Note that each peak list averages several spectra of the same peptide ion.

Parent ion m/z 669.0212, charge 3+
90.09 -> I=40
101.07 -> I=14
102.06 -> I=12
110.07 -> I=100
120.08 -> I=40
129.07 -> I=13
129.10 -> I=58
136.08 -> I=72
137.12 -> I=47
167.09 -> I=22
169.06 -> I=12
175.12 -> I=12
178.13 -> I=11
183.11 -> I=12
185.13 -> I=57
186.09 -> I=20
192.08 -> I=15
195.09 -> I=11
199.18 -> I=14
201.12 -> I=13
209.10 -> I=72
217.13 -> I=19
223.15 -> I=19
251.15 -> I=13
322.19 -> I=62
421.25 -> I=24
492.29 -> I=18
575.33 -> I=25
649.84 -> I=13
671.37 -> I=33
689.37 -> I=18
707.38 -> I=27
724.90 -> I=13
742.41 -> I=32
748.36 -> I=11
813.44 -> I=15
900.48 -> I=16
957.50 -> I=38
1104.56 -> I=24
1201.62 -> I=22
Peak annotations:
101.07 internal AG-CO
110.07 immonium H
120.08 immonium F
129.07 internal AG
185.13 y1
209.10 b2
223.15 internal HI-CO
251.15 internal HI
322.19 b3
421.25 b4
492.29 b5
575.33 b6-H2O
649.84 y13^2
671.37 y6
689.37 b7-H2O
707.38 b7
742.41 y7
813.44 y8
900.48 y9
957.50 y10
1104.56 y11
1201.62 y12
Call: AHIVATNPPFGSAAGTNITR(+10.01), very strong, 99%
PTMs: a heavy SILAC label on R20
Molecular formula: C81[13C]6H139N23[15N]4O27
Calculated mass: 2004.0416 Da
From protein: Type I restriction enzyme EcoKI methylase subunit (hsdM, P08957)
Location: 260-279

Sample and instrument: The sample originates from Escherichia coli. Peptides were fragmented with HCD.